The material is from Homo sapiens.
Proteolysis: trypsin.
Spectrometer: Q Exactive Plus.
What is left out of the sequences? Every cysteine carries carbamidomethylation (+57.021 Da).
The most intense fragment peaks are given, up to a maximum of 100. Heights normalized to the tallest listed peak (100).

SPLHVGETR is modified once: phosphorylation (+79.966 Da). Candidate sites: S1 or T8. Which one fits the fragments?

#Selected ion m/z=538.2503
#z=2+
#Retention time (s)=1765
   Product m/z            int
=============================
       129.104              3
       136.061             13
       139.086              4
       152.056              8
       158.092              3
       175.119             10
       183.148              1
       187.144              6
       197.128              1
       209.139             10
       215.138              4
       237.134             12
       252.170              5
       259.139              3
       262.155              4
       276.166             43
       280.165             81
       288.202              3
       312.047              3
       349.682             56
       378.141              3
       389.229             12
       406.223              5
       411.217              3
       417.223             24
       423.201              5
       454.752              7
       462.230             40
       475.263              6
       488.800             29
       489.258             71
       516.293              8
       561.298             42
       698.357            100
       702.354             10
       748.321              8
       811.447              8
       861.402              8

The observation of y2 at 276.166, y6++ at 349.682 and y6 at 698.357 is consistent with S1 and inconsistent with T8. It sits on S1: S[Phospho]PLHVGETR.

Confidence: 99%
What each peak is: 158.09 = y1-NH3, 175.12 = y1, 209.14 = internal HV-CO, 237.13 = internal HV, 259.14 = y2-NH3, 276.17 = y2, 280.17 = b3-H3PO4, 349.68 = y6++, 378.14 = b3, 406.22 = y7++, 417.22 = b4-H3PO4, 423.20 = internal HVGE, 454.75 = y8++, 462.23 = y4, 489.26 = prec-H3PO4++, 516.29 = b5-H3PO4, 561.30 = y5, 698.36 = y6, 702.35 = b7-H3PO4, 811.45 = y7